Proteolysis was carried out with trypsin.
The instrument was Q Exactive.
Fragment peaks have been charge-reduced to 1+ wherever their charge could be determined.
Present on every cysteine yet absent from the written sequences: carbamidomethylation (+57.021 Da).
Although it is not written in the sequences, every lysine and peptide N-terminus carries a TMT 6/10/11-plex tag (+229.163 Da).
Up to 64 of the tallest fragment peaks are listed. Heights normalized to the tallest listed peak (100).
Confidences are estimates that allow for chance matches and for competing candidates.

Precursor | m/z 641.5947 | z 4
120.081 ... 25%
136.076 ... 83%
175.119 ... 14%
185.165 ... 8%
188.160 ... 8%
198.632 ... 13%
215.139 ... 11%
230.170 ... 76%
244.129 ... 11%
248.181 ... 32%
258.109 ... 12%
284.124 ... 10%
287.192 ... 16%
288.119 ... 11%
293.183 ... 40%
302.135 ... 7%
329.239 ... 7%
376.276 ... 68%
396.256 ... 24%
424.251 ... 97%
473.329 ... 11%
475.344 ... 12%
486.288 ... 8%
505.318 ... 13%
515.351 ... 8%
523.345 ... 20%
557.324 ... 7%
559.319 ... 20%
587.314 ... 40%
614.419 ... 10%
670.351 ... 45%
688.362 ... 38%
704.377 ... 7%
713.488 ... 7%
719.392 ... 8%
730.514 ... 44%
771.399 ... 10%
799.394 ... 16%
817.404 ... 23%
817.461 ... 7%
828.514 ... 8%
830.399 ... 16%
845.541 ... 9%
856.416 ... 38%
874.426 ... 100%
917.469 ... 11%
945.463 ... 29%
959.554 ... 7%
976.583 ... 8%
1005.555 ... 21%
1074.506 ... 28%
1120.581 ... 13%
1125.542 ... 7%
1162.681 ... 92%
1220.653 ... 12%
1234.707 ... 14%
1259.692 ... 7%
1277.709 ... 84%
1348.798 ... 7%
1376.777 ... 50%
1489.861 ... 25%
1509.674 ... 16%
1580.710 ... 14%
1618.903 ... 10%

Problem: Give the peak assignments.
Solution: {"y1 +K": 376.276, "y4 +VVR": 730.514, "y5 +D": 845.541, "y6 +M": 976.583, "y8 +SV": 1162.681, "y9 +D": 1277.709, "y10 +V": 1376.777, "y11 +L": 1489.861, "y12 +E": 1618.903, "b1 +G": 287.192, "b2 +H": 424.251, "b3 +Y": 587.314, "b4 +T": 688.362, "b5 +E": 817.404, "b6 +G": 874.426, "b7 +A": 945.463, "b8 +E": 1074.506, "y2-NH3": 515.351, "y3-NH3": 614.419, "y4-NH3": 713.488, "y5-NH3": 828.514, "y6-NH3": 959.554, "y9-H2O": 1259.692, "b4-H2O": 670.351, "b5-H2O": 799.394, "b6-H2O": 856.416, "a2": 396.256, "a3": 559.319, "a7": 917.469, "internal-EGA": 258.109, "internal-VDS-H2O": 284.124, "internal-TEG": 288.119, "internal-VDS": 302.135, "imm Y": 136.076, "tag ion": 230.170}

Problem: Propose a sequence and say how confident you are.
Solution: GHYTEGAELVDSVMDVVRK, probability 0.99

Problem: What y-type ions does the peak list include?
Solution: y1, y4, y5, y6, y8, y9, y10, y11 and y12.

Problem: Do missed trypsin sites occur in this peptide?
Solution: The enzyme failed to cut after R18, giving a count of 1.

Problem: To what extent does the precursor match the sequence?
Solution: The expected m/z is 641.5952, making the error -0.8 ppm.